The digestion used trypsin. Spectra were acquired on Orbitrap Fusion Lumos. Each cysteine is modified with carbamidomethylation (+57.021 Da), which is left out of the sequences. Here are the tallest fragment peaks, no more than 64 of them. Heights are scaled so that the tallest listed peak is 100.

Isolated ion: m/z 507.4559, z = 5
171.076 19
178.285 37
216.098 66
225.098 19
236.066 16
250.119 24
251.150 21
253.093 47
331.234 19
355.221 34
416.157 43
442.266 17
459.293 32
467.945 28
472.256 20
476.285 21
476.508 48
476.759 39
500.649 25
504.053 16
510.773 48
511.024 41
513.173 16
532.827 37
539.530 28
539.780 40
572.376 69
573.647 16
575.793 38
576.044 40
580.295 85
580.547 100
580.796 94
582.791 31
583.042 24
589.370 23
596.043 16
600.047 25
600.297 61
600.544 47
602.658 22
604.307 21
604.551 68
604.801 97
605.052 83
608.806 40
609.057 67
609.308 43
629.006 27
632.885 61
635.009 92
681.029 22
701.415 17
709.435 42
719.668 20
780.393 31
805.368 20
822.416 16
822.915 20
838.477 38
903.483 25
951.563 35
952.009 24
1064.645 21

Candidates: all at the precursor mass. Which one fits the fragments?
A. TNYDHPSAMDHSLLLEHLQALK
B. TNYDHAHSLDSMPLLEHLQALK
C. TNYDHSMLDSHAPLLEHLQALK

Answer: A, TNYDHPSAMDHSLLLEHLQALK. Count the b and y ions that match: 20 for A, 13 for B and 13 for C.

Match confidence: firm, 99%
What each peak is: b2 (216.098) | y3 (331.234) | y6++ (355.221) | YDH internal (416.157) | y4-NH3 (442.266) | y4 (459.293) | y12+++ (467.945) | y8++ (476.285) | p-NH3^5 (504.053) | y9++ (532.827) | y5 (572.376) | y15+++ (573.647) | y10++ (589.370) | y16+++ (602.658) | y11++ (632.885) | y17+++ (635.009) | y12++ (701.415) | y6 (709.435) | y7 (838.477) | y16++ (903.483) | y8 (951.563) | y17++ (952.009) | y9 (1064.645)